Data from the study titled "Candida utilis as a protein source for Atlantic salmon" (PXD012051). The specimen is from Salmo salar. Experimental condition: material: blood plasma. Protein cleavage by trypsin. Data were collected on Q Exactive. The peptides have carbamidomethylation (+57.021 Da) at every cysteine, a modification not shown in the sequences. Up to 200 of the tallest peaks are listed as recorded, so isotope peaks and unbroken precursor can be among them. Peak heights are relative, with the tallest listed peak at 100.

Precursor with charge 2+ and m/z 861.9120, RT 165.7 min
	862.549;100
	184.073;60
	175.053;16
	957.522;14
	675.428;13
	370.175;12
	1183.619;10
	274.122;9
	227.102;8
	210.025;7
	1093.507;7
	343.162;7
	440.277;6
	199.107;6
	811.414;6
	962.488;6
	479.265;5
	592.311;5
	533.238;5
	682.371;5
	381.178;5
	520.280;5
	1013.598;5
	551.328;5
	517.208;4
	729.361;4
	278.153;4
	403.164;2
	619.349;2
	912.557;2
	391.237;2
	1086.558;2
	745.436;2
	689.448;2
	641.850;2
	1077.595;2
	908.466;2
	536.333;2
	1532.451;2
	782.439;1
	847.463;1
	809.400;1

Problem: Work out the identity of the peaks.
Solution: 278.153 is y2 +MK; 391.237 is y3 +I; 520.280 is y4 +E; 619.349 is y5 +V; 847.463 is y7 +EV; 962.488 is y8 +D; 175.053 is b1 +(carb)-M; 274.122 is b2 +V; 403.164 is b3 +E; 517.208 is b4 +N; 343.162 is internal-VEN

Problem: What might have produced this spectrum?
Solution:
1. (carb)-MVENIMDEVVEIMK (very likely, 90%)

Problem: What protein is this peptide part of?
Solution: Apolipoprotein B-100 (LOC106571178, A0A1S3M854), residues 2158 to 2171.

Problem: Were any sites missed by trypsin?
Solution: There are none.

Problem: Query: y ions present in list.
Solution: y2, y3, y4, y5, y7 and y8.

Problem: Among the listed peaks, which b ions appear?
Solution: b1, b2, b3 and b4.